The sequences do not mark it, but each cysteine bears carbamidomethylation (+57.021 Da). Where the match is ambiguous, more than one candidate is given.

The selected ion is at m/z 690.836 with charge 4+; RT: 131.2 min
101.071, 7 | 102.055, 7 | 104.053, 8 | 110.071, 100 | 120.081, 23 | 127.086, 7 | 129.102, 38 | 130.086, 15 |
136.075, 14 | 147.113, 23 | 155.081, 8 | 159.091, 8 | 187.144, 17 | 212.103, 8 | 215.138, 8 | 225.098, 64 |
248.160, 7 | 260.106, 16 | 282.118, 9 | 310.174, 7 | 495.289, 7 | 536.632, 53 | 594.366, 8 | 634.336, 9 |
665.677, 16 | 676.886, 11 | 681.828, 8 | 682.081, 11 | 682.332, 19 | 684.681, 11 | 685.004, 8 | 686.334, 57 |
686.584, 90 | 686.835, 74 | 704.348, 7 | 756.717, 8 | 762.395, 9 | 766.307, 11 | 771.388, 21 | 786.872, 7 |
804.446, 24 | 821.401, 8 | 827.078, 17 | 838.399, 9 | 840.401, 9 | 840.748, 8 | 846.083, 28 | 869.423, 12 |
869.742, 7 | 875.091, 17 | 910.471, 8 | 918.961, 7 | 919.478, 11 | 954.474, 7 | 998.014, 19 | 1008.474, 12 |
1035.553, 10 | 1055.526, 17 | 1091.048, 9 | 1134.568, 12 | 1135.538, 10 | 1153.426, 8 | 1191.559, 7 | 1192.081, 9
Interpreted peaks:
* 110.071 = Imm-H
* 120.081 = Imm-F
* 127.086 = internal-GP-CO
* 129.102 = y(1)-H2O
* 130.086 = y(1)-NH3
* 147.113 = y(1)
* 155.081 = internal-GP
* 212.103 = internal-PN
* 225.098 = b(2)
* 248.160 = y(2)
* 282.118 = b(3)
* 536.632 = y(14)^3
* 665.677 = y(18)^3
* 684.681 = b(20)^3
* 686.334 = parent-H2O^4
* 686.584 = parent-NH3^4
* 686.835 = parent-NH3^4 iso1
* 756.717 = y(21)^3
* 766.307 = b(8)
* 804.446 = y(14)^2
* 827.078 = y(23)^3
* 838.399 = b(24)^3
* 846.083 = y(24)^3
* 875.091 = y(25)^3
* 910.471 = y(16)-NH3^2
* 998.014 = y(18)^2
* 1035.553 = y(9)
* 1055.526 = y(19)^2
* 1091.048 = y(20)^2
* 1134.568 = y(21)^2
Sequence: HSGPNSADSANDGFVRLRGLPFGCTK
How sure: 0.90
Modifications: only the fixed ones
Chemical formula: C117H182N38O38S
Calculated mass: 2759.3198 Da
Explained intensity: 71%
Cleavages seen: 12 of 25
Residues the ladder does not order: P4-N5, S9-D12, G13-L17, R18-L20, P21-C24

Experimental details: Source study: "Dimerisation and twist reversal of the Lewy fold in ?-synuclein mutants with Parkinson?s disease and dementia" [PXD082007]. The sample is from Homo sapiens. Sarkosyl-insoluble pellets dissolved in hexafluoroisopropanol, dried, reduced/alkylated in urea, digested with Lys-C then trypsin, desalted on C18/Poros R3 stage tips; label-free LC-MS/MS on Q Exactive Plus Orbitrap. Recorded for this sample: material: brain; extract: sarkosyl-insoluble fraction; method: label-free LC-MS/MS, Q Exactive Plus. Digestion of the proteins employed trypsin. MS/MS fragmentation: HCD.